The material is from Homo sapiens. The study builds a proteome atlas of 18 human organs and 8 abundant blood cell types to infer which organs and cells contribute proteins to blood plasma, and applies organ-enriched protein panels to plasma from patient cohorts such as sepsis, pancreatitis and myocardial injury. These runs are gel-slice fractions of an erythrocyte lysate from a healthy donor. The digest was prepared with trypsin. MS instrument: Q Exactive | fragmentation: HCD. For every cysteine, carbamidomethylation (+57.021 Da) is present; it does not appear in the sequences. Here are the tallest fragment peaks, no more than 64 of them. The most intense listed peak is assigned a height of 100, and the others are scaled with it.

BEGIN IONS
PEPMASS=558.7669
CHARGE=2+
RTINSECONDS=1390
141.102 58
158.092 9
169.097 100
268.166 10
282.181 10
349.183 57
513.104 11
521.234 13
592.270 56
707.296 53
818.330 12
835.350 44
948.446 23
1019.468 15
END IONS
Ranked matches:
- PALQDAGDSSR, probability 99%
Modifications: none; Molecular formula: C44H73N15O19; Theoretical neutral mass: 1115.5207 Da; Precursor error: -1.3 ppm; Bond coverage: 7 of 10; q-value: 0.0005; Source protein: Glycophorin-C (GYPC, P04921); Protein positions: 113-123; Neutral mass: 1115.519 Da; Termini: one end was not made by the enzyme
Fragment matches: 349.183 y3, 521.234 y5, 592.270 y6, 707.296 y7, 835.350 y8, 948.446 y9, 1019.468 y10, 169.097 b2, 282.181 b3, 158.092 y1-NH3, 818.330 y8-NH3, 141.102 a2